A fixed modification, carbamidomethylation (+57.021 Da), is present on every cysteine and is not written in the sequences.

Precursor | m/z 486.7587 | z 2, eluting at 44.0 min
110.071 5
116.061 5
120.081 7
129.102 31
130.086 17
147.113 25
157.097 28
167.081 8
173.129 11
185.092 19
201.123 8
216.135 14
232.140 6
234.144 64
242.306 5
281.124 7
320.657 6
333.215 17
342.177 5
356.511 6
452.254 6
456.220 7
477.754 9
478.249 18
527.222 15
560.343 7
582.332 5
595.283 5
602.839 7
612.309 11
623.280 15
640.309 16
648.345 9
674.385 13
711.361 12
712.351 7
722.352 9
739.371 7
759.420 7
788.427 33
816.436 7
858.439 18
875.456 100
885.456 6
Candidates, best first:
  PSNNNLVSK: 0.99
Formula: C40H69N13O15
Mass error: -0.8 ppm
Explained intensity: 80%
Protein: Protein SON (SON, P18583)
Order taken from the database: none
Fragment ions: 875.456 y(8); 234.144 y(2); 788.427 y(7); 129.102 y(1)-H2O; 157.097 a(2); 147.113 y(1); 185.092 b(2); 858.439 y(8)-NH3; 478.249 p-NH3++; 333.215 y(3); 130.086 y(1)-NH3; 640.309 b(6); 527.222 b(5); 623.280 b(6)-NH3; 216.135 y(2)-H2O; 674.385 y(6); 612.309 a(6); 477.754 p-H2O++; 722.352 b(7)-NH3; 167.081 b(2)-H2O; 456.220 internal NNNL; 739.371 b(7); 560.343 y(5); 281.124 b(3)-H2O; 342.177 internal NNL

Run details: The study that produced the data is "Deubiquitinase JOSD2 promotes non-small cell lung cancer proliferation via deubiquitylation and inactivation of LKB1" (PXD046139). This sample is of Homo sapiens origin. Sample details: material: cell lysate affinity pull-down. Proteolytic enzyme: trypsin. Instrument = Q Exactive Plus; fragmentation = HCD.